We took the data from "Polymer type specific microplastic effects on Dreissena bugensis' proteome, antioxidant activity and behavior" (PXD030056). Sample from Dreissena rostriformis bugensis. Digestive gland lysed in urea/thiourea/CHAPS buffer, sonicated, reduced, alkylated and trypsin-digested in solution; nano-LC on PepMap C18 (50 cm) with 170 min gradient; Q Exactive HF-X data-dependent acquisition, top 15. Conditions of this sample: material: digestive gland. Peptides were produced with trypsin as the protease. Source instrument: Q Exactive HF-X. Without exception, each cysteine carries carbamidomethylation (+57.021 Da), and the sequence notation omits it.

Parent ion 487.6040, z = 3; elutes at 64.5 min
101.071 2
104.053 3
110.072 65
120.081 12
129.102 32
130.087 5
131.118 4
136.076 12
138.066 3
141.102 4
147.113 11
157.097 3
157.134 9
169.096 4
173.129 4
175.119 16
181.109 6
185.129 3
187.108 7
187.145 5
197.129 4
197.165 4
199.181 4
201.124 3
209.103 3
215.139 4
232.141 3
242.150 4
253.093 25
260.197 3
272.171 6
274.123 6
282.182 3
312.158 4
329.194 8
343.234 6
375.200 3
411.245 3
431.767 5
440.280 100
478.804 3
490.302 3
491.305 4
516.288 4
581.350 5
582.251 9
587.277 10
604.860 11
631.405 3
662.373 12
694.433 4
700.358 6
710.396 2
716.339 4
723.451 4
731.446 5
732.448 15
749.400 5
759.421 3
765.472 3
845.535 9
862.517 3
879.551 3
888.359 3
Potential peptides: {"HDTLDPALLRPGR": 0.99}
Modifications: none | Chemical formula: C63H105N21O19 | Calculated mass: 1459.7896 Da | Precursor error: +0.4 ppm | Explained intensity: 56% | Bond coverage: 6 of 12 | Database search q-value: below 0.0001 | From protein: 26S proteasome regulatory subunit 6B (DPMN_095798, A0A9D4R342) | Protein positions: 313-325 | Residues the ladder does not order: T3-D5, P6-R10
Annotation: 110.072 (Imm-H) | 141.102 (int PA-CO) | 157.134 (int AL-CO) | 169.096 (int PA) | 175.119 (y1+) | 185.129 (int AL) | 187.145 (int TL-CO) | 197.129 (int TL-H2O) | 215.139 (int TL) | 232.141 (y2+) | 253.093 (b2+) | 282.182 (int PAL) | 329.194 (y3+) | 431.767 (y8-NH3++) | 440.280 (y8++) | 581.350 (y5-NH3+) | 582.251 (b5+) | 604.860 (y11++) | 662.373 (y12++) | 694.433 (y6-NH3+) | 765.472 (y7-NH3+) | 879.551 (y8+)